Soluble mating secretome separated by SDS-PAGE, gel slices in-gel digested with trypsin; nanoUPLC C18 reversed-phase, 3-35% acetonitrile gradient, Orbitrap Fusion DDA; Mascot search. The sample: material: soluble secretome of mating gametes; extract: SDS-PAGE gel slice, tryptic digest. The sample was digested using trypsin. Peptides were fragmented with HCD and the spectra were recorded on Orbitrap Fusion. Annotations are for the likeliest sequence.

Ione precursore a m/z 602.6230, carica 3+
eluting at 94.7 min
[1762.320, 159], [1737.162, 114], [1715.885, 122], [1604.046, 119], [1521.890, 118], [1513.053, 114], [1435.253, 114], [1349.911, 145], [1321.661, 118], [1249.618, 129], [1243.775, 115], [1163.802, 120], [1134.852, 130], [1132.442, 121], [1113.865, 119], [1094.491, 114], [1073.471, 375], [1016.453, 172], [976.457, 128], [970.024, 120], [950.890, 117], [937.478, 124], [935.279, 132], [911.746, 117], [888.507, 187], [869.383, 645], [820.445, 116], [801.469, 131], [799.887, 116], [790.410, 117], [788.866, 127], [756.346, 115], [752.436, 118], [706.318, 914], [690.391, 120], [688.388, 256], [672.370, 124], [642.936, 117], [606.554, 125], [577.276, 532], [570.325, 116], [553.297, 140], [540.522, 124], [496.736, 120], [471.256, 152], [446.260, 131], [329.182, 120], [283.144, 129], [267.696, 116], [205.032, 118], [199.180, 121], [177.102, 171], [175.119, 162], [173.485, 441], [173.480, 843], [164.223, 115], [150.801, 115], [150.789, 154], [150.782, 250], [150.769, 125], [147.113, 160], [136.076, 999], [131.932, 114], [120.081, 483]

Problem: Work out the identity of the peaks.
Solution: 175.119 y1 | 577.276 y4 | 706.318 y5 | 869.383 y6 | 1016.453 y7 | 1073.471 y8 | 471.256 b4 | 570.325 b5 | 790.410 b7 | 937.478 b8 | 553.297 b5-NH3 | 329.182 int TQV | 120.081 immonium F | 136.076 immonium Y

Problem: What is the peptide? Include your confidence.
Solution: QITQVYGFYEEC(+57.02)LR (prob. 99%)

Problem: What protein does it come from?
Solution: Serine/threonine-protein phosphatase (CHLRE_09g391023v5, A0A2K3DE67), residues 126 to 139.

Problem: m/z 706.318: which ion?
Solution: The signal at m/z 706.318 is annotated y5: the last 5 residues (EECLR), charge 1+.

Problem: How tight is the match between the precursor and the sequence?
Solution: Compared with the calculated m/z (602.6224), the error amounts to +1.0 ppm.

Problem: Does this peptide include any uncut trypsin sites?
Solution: No, none.